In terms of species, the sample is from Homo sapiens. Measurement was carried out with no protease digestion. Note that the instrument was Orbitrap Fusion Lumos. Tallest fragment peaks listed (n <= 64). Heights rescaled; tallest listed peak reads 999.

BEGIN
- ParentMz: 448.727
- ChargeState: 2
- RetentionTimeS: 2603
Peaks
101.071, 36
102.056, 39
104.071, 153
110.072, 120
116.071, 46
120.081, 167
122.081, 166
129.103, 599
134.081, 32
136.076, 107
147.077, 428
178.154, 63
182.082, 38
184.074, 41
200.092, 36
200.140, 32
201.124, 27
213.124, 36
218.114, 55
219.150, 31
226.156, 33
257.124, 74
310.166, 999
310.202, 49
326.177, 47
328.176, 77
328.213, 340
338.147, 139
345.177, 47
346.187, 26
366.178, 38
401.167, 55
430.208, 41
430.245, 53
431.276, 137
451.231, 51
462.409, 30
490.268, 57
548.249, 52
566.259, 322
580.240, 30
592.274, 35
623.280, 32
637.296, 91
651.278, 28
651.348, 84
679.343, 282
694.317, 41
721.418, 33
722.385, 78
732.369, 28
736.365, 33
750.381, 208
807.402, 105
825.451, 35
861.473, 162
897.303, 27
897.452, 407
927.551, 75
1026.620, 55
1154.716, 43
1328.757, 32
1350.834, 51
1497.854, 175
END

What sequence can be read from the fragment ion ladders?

In neutral form, the 2+ precursor at m/z 448.727 has a mass of 895.439 Da.

b series, reading in from the N-terminus, initial value a proton (1.007):
b? 338.147: +337.140 = residues left unassigned
b? 451.231: +113.084 = L/I
b? 566.259: +115.028 = D
b? 679.343: +113.084 = L/I
b? 750.381: +71.038 = A
b? 807.402: +57.021 = G
The whole peptide (MH+ - H2O) lies 71.03 above the last b ion, matching A

Putting the steps together: [gap 337.140]LDLAGA. This is not a full sequence. Mass does not tell L from I, so L stands for either.

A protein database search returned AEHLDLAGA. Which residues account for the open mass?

337.140 Da is AEH, whose residues add up to 337.139.
Peptide mass: 895.440 Da (calculated).

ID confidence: 99%
Annotation: immonium E = 102.056, immonium H = 110.072, y2 = 147.077, y3 = 218.114, b3 = 338.147, HLD internal = 366.178, b4 = 451.231, b5-H2O = 548.249, b5 = 566.259, a6 = 651.348, b6 = 679.343, a7 = 722.385, b7-H2O = 732.369, b7 = 750.381, b8 = 807.402